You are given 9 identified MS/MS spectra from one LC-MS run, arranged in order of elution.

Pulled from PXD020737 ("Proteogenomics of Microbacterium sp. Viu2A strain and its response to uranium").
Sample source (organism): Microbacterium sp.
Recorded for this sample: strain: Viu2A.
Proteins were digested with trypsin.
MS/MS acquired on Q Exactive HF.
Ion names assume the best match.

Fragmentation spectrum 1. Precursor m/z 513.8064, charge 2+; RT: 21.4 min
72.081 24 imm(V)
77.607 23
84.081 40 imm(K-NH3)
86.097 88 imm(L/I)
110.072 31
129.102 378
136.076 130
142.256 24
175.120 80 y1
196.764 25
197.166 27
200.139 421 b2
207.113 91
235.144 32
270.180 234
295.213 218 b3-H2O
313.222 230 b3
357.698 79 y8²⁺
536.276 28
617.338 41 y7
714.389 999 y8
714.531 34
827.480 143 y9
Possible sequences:
1. AKLPGSAVAGR	highly likely

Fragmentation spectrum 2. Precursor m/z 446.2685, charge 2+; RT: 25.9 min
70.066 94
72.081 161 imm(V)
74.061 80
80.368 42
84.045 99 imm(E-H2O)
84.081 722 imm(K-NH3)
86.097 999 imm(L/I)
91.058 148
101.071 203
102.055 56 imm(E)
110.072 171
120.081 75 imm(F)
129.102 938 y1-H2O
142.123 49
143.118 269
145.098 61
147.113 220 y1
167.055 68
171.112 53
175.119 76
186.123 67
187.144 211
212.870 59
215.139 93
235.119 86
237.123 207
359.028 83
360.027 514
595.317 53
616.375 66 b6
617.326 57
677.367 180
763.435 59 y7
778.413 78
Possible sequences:
1. KFGAIVEK	highly likely

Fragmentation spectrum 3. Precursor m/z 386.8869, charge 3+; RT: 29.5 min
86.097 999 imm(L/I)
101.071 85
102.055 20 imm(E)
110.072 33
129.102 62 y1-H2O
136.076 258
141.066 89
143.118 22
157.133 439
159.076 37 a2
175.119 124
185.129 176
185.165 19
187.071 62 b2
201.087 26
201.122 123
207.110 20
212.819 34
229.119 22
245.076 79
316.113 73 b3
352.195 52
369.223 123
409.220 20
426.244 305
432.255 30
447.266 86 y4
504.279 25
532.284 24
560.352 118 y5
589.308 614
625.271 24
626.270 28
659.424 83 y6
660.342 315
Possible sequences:
1. ADEALVISGRK	almost certain
Likely also present: IAYGPPR/2 at m/z 387.22, with y1 = 175.119, b2 = 185.129, y3 = 369.223, y4 = 426.244, y5 = 589.308, y6 = 660.342

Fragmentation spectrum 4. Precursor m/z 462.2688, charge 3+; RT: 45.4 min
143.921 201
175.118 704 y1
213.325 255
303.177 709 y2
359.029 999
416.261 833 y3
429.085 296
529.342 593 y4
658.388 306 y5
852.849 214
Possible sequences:
1. KLNAQTAELLQR	highly likely

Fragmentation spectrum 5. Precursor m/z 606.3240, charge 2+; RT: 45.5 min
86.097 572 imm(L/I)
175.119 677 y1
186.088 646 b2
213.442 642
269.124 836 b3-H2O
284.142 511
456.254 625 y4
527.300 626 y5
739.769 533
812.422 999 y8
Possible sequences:
1. GQTLGIDAPPSR	highly likely

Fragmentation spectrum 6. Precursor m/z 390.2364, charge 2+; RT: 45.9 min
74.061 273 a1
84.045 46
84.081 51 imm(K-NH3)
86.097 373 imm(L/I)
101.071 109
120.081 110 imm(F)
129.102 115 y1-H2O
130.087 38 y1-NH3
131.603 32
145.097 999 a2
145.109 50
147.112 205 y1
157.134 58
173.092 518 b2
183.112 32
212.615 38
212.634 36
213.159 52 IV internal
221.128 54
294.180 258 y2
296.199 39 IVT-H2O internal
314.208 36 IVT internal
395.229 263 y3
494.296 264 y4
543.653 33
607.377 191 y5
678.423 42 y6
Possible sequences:
1. TAIVTFK	almost certain

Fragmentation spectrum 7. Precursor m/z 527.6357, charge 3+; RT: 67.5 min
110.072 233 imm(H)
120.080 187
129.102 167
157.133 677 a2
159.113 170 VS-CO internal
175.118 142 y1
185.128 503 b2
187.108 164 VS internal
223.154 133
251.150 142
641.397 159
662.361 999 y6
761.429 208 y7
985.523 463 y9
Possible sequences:
1. LAAAGLVSHVPYGAVR	highly likely

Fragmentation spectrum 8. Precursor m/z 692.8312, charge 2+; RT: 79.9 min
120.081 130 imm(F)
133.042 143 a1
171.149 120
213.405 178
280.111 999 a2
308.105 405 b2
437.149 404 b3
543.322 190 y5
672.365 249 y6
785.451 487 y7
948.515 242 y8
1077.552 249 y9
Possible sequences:
1. C[+57.0215]FEYLESAPLR	almost certain

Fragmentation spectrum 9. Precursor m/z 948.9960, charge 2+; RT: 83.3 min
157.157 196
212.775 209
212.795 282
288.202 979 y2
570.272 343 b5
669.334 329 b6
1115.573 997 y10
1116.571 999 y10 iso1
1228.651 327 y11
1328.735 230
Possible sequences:
1. GFEVHVLPQSATIDDIR	highly likely